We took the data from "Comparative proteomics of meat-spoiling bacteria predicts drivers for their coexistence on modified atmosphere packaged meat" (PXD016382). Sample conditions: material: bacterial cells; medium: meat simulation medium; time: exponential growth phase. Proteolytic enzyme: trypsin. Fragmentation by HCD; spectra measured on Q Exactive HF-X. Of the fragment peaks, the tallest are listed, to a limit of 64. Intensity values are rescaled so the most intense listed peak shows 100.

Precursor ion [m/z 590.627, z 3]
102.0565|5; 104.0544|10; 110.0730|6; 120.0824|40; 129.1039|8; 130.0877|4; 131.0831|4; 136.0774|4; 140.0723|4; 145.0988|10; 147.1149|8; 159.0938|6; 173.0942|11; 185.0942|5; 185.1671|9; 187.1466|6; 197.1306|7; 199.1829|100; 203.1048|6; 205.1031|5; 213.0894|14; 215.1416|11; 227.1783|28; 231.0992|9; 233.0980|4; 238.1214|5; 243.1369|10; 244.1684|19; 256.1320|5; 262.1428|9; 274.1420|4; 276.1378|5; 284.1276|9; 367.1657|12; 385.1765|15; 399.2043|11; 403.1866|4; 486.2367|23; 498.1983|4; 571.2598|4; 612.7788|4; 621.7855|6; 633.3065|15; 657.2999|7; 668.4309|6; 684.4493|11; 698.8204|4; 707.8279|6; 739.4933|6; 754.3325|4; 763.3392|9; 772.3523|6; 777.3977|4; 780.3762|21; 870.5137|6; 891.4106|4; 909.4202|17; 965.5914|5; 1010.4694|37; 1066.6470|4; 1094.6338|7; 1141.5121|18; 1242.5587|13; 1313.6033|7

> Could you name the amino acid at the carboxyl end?
Lysine, written K.

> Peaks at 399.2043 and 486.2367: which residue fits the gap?
With a residue mass of 87.0320, serine (S) matches the gap of 87.0324.

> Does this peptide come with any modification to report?
Modifications to report: none.

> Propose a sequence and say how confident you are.
IIETATMTEFFSHDK
Estimated confidence: very high

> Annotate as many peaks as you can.
102.0565 = imm E | 104.0544 = imm M | 110.0730 = imm H | 120.0824 = imm F | 129.1039 = y1-18 | 130.0877 = y1-17 | 145.0988 = int TA-28 | 147.1149 = y1 | 173.0942 = int TA | 199.1829 = a2 | 203.1048 = int ET-28 | 205.1031 = int TM-28 | 213.0894 = int ET-18 | 215.1416 = int IE-28 | 227.1783 = b2 | 231.0992 = int ET | 233.0980 = int TM | 243.1369 = int IE | 256.1320 = int TAT-18 | 262.1428 = y2 | 274.1420 = int TAT | 399.2043 = y3 | 403.1866 = int ETAT | 486.2367 = y4 | 571.2598 = y9(2+) | 612.7788 = y10-18(2+) | 621.7855 = y10(2+) | 633.3065 = y5 | 657.2999 = y11(2+) | 698.8204 = y12-18(2+) | 707.8279 = y12(2+) | 772.3523 = y13(2+) | 780.3762 = y6 | 891.4106 = y7-18 | 909.4202 = y7 | 1010.4694 = y8 | 1141.5121 = y9 | 1242.5587 = y10 | 1313.6033 = y11